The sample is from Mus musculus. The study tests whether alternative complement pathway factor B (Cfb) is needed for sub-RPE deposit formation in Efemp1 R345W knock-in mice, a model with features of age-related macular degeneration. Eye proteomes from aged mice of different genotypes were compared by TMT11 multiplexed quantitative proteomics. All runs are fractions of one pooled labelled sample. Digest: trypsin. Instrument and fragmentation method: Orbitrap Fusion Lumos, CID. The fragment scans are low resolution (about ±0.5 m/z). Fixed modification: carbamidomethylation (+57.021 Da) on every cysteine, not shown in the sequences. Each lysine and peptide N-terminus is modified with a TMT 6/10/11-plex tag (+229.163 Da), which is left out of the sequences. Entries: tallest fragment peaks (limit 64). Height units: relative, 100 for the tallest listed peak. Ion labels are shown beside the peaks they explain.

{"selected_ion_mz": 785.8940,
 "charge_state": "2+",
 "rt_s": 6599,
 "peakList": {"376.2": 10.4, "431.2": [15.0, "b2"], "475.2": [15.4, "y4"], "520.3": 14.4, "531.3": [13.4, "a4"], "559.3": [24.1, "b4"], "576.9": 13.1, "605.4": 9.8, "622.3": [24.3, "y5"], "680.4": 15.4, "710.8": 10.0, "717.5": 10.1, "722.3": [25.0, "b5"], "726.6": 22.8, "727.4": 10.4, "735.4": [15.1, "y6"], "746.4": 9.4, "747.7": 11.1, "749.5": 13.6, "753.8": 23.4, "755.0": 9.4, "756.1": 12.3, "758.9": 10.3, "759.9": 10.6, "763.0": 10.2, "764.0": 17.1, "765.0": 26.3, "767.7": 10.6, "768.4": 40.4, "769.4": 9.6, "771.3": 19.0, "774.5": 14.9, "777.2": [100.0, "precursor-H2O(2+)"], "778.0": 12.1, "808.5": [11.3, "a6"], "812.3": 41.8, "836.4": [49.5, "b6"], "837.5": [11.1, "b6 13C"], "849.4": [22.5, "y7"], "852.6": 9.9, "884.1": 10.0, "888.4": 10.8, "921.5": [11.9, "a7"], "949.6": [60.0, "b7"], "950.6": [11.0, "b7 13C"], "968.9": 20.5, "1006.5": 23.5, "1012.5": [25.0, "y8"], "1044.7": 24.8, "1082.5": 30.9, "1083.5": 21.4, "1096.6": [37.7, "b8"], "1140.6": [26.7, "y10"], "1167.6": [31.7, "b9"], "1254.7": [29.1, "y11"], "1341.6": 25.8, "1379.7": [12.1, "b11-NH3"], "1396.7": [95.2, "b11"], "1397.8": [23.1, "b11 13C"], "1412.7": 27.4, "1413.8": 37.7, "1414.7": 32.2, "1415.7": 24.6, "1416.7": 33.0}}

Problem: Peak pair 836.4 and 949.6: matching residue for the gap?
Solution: Between the peaks lies a gap of 113.2, matching leucine or isoleucine (L/I), for which the residue mass is 113.1.

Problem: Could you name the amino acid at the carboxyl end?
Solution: Arginine [R].

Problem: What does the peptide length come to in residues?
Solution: 12 amino acid residues.

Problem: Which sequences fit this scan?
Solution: SNGAYNIFANDR - 0.99

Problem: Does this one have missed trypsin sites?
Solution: No site was missed.

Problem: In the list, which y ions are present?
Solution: y4, y5, y6, y7, y8, y10 and y11.